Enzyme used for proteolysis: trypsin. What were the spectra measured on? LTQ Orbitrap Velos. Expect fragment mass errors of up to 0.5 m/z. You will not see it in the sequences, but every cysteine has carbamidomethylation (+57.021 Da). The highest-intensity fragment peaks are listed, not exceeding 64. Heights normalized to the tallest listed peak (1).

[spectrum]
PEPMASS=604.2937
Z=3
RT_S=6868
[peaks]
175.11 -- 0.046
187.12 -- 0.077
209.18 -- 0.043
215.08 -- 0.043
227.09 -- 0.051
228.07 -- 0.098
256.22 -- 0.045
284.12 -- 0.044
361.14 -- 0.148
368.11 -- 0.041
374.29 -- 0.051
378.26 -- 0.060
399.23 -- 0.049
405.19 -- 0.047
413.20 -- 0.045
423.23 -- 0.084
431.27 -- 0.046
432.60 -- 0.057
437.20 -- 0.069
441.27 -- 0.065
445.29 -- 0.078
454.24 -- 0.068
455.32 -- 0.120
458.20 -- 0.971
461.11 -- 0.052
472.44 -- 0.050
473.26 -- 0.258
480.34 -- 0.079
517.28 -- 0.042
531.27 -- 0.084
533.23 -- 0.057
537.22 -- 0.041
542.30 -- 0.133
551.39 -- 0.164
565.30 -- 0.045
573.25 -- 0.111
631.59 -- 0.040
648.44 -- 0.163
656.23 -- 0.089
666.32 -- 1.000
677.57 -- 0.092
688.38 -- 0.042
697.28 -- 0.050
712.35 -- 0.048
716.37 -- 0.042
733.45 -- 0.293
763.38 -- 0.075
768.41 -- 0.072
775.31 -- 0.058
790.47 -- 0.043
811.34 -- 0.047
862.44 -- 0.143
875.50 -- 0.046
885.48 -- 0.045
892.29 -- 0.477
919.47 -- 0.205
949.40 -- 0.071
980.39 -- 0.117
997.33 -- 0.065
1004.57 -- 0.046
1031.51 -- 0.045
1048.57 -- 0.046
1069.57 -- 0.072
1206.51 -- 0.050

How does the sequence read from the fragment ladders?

The neutral mass of the precursor (m/z 604.2937, 3+) is 1809.859 Da.

Reading from the C-terminal end, the y series starts at water plus a proton (19.018):
y1 175.11: +156.09 = R
y2 361.14: +186.03 = W
y3 458.20: +97.06 = P
y5 733.45: +275.25 = a gap that fits C(+57.02) + D, or F + K/Q, or K/Q + M(+15.99) (order open)
y6 862.44: +128.99 = E
y7 919.47: +57.03 = G
y8 1048.57: +129.10 = E
From the final y ion to the full peptide (MH+): 762.30 = a stretch that the mass alone does not identify

b ladder (N-terminus first), start = proton (1.007):
b2 209.18: +208.17 = a gap that fits A + H (order open)
b4 423.23: +214.05 = a gap that fits D + V, or L/I + T (order open)
b5 551.39: +128.16 = K/Q
b6 666.32: +114.93 = D
b7 763.38: +97.06 = P
b8 892.29: +128.91 = E
b9 949.40: +57.11 = G
b11 1206.51: +257.11 = a gap that fits A + W, or C(+57.02) + P, or E + K/Q, or R + T (order open)

The complement of y 733.45 lies 128.09 from b 1206.51: K/Q
The complement of y 458.20 lies 147.16 from b 1206.51: F

These steps get as far as <gap 208.17><gap 214.05>(K/Q)DPEGE(K/Q)FPWR, leaving the gaps open.

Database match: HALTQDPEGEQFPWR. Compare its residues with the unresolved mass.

The gap of 208.17 is HA, calculated 208.096.
The gap of 214.05 is LT, calculated 214.132.
Total: 1809.843 Da calculated, 1809.859 Da from the precursor.

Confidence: 0.99
Ion assignments: y(1) 175.11 | b(2) 209.18 | y(2) 361.14 | b(4)-H2O 405.19 | b(4) 423.23 | y(3)-NH3 441.27 | y(3) 458.20 | b(5) 551.39 | y(9)++ 573.25 | b(6)-H2O 648.44 | b(6) 666.32 | b(12)++ 677.57 | y(5)-NH3 716.37 | y(5) 733.45 | b(7) 763.38 | y(6) 862.44 | b(8) 892.29 | y(7) 919.47 | b(9) 949.40 | y(8) 1048.57 | b(11) 1206.51